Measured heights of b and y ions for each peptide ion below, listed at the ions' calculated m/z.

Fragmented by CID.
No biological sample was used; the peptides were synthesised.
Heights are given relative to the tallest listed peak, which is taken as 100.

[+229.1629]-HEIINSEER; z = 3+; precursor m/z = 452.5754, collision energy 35
175.119 (4) y1
184.118 (2) b1(2+)
248.639 (17) b2(2+)
260.622 (1) y4(2+)
304.162 (23) y2
305.182 (80) b3(2+)
317.643 (5) y5(2+)
361.724 (56) b4(2+)
367.229 (16) b1
374.185 (16) y6(2+)
418.745 (27) b5(2+)
430.727 (13) y7(2+)
433.204 (13) y3
462.261 (5) b6(2+)
495.249 (4) y8(2+)
496.272 (38) b2
520.236 (38) y4
526.782 (11) b7(2+)
591.304 (6) b8(2+)
609.356 (80) b3
634.279 (100) y5
722.440 (14) b4
747.363 (35) y6
836.483 (2) b5
860.447 (2) y7

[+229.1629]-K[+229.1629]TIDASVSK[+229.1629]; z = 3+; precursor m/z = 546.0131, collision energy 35
294.218 (3) b1(2+)
344.742 (5) b2(2+)
376.276 (25) y1
401.284 (10) b3(2+)
418.240 (4) y6(2+)
458.797 (100) b4(2+)
463.308 (21) y2
474.782 (5) y7(2+)
494.316 (18) b5(2+)
525.306 (21) y8(2+)
537.832 (23) b6(2+)
562.376 (8) y3
587.428 (10) b1
630.882 (6) b8(2+)
649.408 (9) y4
688.476 (2) b2
720.445 (34) y5
835.472 (7) y6
916.587 (2) b4
948.556 (2) y7
1049.604 (1) y8

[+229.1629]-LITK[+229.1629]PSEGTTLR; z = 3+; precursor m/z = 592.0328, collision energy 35
175.119 (9) y1
288.203 (3) y2
343.254 (30) b1
389.251 (2) y3
430.727 (1) y8(2+)
456.338 (21) b2
457.826 (100) b4(2+)
490.298 (9) y4
506.352 (3) b5(2+)
547.320 (44) y5
549.868 (12) b6(2+)
557.386 (12) b3
609.356 (11) y9(2+)
614.389 (56) b7(2+)
642.900 (17) b8(2+)
659.880 (44) y10(2+)
676.362 (5) y6
693.424 (31) b9(2+)
716.422 (86) y11(2+)
743.948 (55) b10(2+)
763.394 (8) y7
800.490 (53) b11(2+)
860.447 (69) y8
914.644 (5) b4
1318.753 (1) y10

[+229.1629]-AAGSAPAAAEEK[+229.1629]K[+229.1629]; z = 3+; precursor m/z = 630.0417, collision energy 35
301.207 (24) b1
367.270 (50) y2(2+)
372.244 (19) b2
376.276 (43) y1
429.266 (12) b3
431.792 (60) y3(2+)
496.313 (24) y4(2+)
516.298 (31) b4
531.832 (26) y5(2+)
567.350 (29) y6(2+)
587.335 (81) b5
602.869 (36) y7(2+)
651.395 (93) y8(2+)
684.388 (7) b6
686.914 (24) y9(2+)
730.430 (21) y10(2+)
733.534 (21) y2
755.425 (29) b7
756.925 (29) b12(2+)
758.940 (48) y11(2+)
794.459 (100) y12(2+)
826.462 (17) b8
862.576 (14) y3
897.499 (10) b9
991.619 (12) y4
1026.542 (14) b10
1062.656 (12) y5
1133.693 (5) y6
1155.584 (14) b11
1204.730 (5) y7
1301.783 (12) y8